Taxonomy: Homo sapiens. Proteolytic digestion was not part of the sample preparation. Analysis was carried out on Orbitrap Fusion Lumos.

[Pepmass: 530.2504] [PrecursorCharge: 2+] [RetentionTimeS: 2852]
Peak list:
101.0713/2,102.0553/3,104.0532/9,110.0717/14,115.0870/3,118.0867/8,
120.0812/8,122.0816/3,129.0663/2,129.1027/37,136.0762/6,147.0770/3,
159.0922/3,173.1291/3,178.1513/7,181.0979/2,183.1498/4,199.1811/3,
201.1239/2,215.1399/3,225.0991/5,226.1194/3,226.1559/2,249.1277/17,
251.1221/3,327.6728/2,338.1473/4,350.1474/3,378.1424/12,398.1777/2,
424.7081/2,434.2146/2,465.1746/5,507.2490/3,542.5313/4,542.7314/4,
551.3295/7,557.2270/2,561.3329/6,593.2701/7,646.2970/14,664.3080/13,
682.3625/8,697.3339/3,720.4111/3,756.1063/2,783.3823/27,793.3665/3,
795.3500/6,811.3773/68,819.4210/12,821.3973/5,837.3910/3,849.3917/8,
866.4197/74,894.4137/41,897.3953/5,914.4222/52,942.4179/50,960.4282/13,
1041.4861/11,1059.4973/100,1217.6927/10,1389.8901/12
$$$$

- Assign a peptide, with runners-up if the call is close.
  {"(pyro)-QEHSKAFMV": "99%"}

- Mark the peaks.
  y1 = 118.0867 | y2 = 249.1277 | y6 = 682.3625 | y7 = 819.4210 | b3 = 378.1424 | b4 = 465.1746 | b5 = 593.2701 | b6 = 664.3080 | b7 = 811.3773 | b8 = 942.4179 | b6-H2O = 646.2970 | b7-H2O = 793.3665 | a3 = 350.1474 | a7 = 783.3823 | a8 = 914.4222 | precursor = 1059.4973 | Imm-Q = 101.0713 | Imm-E = 102.0553 | Imm-M = 104.0532 | Imm-H = 110.0717 | Imm-F = 120.0812

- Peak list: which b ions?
  b3, b4, b5, b6, b7 and b8.

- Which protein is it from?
  Protein regulator of cytokinesis 1 (PRC1, O43663), residues 415 to 423.

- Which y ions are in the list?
  y1, y2, y6 and y7.